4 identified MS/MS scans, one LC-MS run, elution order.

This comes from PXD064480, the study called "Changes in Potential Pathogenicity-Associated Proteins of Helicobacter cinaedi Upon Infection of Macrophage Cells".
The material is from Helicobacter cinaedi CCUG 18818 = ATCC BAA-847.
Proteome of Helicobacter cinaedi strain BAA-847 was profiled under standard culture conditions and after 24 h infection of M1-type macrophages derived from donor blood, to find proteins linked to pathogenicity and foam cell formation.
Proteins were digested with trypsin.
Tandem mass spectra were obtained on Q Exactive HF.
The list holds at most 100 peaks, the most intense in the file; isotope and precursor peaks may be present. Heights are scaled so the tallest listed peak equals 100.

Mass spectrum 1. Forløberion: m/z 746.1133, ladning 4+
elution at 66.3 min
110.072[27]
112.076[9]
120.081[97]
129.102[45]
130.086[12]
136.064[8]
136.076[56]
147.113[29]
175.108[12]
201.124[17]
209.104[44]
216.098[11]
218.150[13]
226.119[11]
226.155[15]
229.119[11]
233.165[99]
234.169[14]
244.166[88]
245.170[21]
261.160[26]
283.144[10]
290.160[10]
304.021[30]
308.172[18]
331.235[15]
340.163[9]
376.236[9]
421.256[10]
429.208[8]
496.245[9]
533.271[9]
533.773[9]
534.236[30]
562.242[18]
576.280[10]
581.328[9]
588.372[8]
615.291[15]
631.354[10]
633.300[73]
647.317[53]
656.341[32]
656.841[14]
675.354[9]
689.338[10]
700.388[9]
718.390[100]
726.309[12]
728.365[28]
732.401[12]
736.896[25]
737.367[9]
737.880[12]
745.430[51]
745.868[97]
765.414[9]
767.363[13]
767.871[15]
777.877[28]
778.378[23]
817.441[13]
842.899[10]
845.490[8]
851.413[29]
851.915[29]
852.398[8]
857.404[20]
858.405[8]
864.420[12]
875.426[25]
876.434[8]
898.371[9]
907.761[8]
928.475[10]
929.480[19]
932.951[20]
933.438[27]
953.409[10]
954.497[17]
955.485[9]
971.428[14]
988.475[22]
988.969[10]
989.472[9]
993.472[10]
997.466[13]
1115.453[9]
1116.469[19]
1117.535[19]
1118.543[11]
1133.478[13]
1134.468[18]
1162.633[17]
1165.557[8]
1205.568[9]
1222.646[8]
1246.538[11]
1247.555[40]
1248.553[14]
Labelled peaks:
y1 147.113
y2 218.150
y3 331.235
y5 588.372
y7 817.441
y8 954.497
y12 2+ 656.341
y14 2+ 777.877
y15 2+ 851.413
y16 2+ 932.951
y17 2+ 997.466
y24 3+ 907.761
b2 261.160
b8 875.426
y1-H2O 129.102
y1-NH3 130.086
y2-NH3 201.124
y9-NH3 2+ 533.271
y15-NH3 2+ 842.899
b4-NH3 429.208
b7-H2O 728.365
a2 233.165
immonium H 110.072
immonium F 120.081
immonium Y 136.076
a2 M+1 234.169
y9-NH3 2+ M+1 533.773
y12 2+ M+1 656.841
y14 2+ M+1 778.378
y15 2+ M+1 851.915
b8 M+1 876.434
Possible identities:
- FIANKDGEIEYFNEGTAQHNDKELAK, probability 0.99
Theoretical neutral mass: 2980.4203 Da
Bond coverage: 13 of 25
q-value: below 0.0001
From protein: Arylsulfatase (HCBAA847_1113, A0AAI8MMP1)

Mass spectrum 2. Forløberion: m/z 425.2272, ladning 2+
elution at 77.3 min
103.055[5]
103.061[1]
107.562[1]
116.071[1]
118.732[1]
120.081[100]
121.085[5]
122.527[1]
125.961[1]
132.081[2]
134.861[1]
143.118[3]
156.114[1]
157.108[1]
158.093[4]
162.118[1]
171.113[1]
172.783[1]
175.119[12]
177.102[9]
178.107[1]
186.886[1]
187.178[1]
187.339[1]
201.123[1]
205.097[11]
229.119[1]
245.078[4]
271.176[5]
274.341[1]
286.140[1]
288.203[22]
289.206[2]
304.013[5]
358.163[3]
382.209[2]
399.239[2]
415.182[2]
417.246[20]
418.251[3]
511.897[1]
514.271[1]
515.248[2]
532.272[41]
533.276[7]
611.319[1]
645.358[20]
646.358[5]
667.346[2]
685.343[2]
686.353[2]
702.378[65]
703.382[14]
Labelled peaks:
y1 175.119
y2 288.203
y3 417.246
y4 532.272
y5 645.358
y6 702.378
b2 205.097
y1-H2O 157.108
y1-NH3 158.093
y2-NH3 271.176
y3-H2O 399.239
y4-NH3 515.248
a2 177.102
int(GI-CO) 143.118
int(GI) 171.113
int(ID-CO) 201.123
int(ID) 229.119
int(DE) 245.078
int(GID) 286.140
int(IDE) 358.163
int(GIDE) 415.182
immonium F 120.081
immonium F M+1 121.085
a2 M+1 178.107
y2 M+1 289.206
y3 M+1 418.251
y4 M+1 533.276
y5 M+1 646.358
y6 M+1 703.382
Possible identities:
- FGIDELR, probability 0.99
Theoretical neutral mass: 848.4392 Da
Bond coverage: 6 of 6
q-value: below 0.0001
From protein: DNA gyrase subunit A (gyrA, A0ABN0BA72)

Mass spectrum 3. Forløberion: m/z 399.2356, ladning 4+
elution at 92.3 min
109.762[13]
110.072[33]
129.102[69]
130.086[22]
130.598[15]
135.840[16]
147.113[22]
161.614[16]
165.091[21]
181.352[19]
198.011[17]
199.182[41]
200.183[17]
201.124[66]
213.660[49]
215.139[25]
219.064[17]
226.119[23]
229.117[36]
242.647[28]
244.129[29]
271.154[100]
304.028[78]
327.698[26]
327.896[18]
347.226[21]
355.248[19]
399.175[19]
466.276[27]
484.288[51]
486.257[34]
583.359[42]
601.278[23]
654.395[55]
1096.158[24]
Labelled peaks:
y1 147.113
y3 347.226
y4 484.288
y4 2+ 242.647
y5 583.359
y6 654.395
y6 2+ 327.698
y1-H2O 129.102
y1-NH3 130.086
y4-H2O 466.276
a2 199.182
int(LDKE) 486.257
immonium H 110.072
Possible identities:
- LLDKEIDLAVHSLK, probability 0.90
Theoretical neutral mass: 1592.9138 Da
Bond coverage: 5 of 13
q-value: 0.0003
From protein: Porphobilinogen deaminase (hemC, A0AAI8MMN7)

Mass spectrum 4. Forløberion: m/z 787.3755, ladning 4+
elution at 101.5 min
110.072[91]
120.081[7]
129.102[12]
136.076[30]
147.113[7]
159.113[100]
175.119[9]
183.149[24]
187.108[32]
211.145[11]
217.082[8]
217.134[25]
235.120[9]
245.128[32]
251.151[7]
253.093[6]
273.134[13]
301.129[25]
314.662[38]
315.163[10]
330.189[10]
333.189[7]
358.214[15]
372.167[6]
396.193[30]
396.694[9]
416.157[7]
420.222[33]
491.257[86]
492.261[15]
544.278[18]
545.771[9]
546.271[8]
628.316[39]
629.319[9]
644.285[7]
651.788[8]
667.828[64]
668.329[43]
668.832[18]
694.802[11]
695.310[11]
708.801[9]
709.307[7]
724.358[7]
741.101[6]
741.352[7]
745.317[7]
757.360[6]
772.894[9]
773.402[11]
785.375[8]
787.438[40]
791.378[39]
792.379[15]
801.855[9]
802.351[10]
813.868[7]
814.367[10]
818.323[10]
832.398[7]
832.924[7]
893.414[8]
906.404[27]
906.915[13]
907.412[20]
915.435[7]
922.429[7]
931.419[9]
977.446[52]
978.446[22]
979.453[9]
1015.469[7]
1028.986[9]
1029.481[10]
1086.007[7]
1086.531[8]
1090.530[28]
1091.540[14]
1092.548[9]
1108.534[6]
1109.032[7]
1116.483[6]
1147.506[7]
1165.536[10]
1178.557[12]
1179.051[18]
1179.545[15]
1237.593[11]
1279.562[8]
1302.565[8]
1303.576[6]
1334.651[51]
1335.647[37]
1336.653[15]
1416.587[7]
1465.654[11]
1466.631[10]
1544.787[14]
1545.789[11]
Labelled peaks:
y1 175.119
y3 333.189
y4 420.222
y5 491.257
y6 628.316
y6 2+ 314.662
y7 791.378
y7 2+ 396.193
y8 906.404
y9 977.446
y10 1090.530
y10 2+ 545.771
y11 1237.593
y12 1334.651
y12 2+ 667.828
y13 2+ 724.358
y14 1544.787
y14 2+ 772.894
y19 2+ 1108.534
y23 3+ 915.435
b2 187.108
b7 818.323
b8 931.419
b10 1165.536
b11 1302.565
b11 2+ 651.788
b12 1465.654
b13 2+ 801.855
b17 2+ 1028.986
b20 2+ 1178.557
y15-NH3 2+ 832.924
b10-H2O 1147.506
a2 159.113
int(PL-CO) 183.149
int(PL) 211.145
int(TD) 217.082
int(PF-CO) 217.134
int(HP) 235.120
int(PF) 245.128
int(HL) 251.151
int(DH) 253.093
int(HY-CO) 273.134
int(HY) 301.129
int(LPF) 358.214
int(SFH) 372.167
int(YDH) 416.157
int(PFIAD) 544.278
immonium H 110.072
immonium F 120.081
immonium Y 136.076
y6 2+ M+1 315.163
y7 2+ M+1 396.694
y5 M+1 492.261
y10 2+ M+1 546.271
y6 M+1 629.319
y12 2+ M+1 668.329
y12 2+ M+2 668.832
y14 2+ M+1 773.402
y7 M+1 792.379
b13 2+ M+1 802.351
y8 M+1 907.412
y9 M+1 978.446
y9 M+2 979.453
b17 2+ M+1 1029.481
y10 M+1 1091.540
y10 M+2 1092.548
y19 2+ M+1 1109.032
b20 2+ M+1 1179.051
b20 2+ M+2 1179.545
b11 M+1 1303.576
y12 M+1 1335.647
y12 M+2 1336.653
y14 M+1 1545.789
Possible identities:
- SVTDYDHLSFHYHPLPFIADYHASGTR, probability 0.99
Theoretical neutral mass: 3145.4682 Da
Bond coverage: 20 of 26
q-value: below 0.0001
From protein: Uncharacterized protein (HCBAA847_0761, A0AAI8MMG8)